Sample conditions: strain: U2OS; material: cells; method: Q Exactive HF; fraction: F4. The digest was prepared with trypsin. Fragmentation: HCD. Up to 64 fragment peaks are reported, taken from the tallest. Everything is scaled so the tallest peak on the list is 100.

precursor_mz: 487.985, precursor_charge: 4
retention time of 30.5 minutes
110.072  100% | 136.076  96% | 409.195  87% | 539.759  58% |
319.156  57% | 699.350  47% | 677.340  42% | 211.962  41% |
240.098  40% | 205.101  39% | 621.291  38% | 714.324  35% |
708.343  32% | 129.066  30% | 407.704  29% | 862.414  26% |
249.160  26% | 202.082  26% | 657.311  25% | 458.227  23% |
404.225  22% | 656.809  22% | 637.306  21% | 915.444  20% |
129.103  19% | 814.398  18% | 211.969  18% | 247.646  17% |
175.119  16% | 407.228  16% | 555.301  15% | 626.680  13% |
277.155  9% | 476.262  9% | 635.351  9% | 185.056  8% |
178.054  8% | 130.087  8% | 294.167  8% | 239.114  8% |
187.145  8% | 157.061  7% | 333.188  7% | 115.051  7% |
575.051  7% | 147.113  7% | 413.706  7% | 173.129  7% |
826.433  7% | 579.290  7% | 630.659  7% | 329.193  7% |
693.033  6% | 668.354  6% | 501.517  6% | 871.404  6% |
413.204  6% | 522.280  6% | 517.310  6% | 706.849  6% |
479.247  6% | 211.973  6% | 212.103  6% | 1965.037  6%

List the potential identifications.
{"RHDIDAYYTHC[+57.0215]LAASR": 0.99}

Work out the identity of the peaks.
175.12: y(1)
333.19: y(3)
404.23: y(4)
517.31: y(5)
677.34: y(6)
814.40: y(7)
407.70: y(7)++
915.44: y(8)
458.23: y(8)++
539.76: y(9)++
621.29: y(10)++
656.81: y(11)++
714.32: y(12)++
294.17: b(2)
409.20: b(3)
205.10: b(3)++
522.28: b(4)
637.31: b(5)
319.16: b(5)++
708.34: b(6)
871.40: b(7)
239.11: int. TH
110.07: Imm-H
136.08: Imm-Y
657.31: y(11)++ iso1

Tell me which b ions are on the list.
b2, b3, b4, b5, b6 and b7.

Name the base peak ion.
Identity of m/z 110.072: Imm-H - the immonium ion of histidine.

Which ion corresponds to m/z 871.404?
m/z 871.404 is b(7): the first 7 residues (RHDIDAY), charge 1+.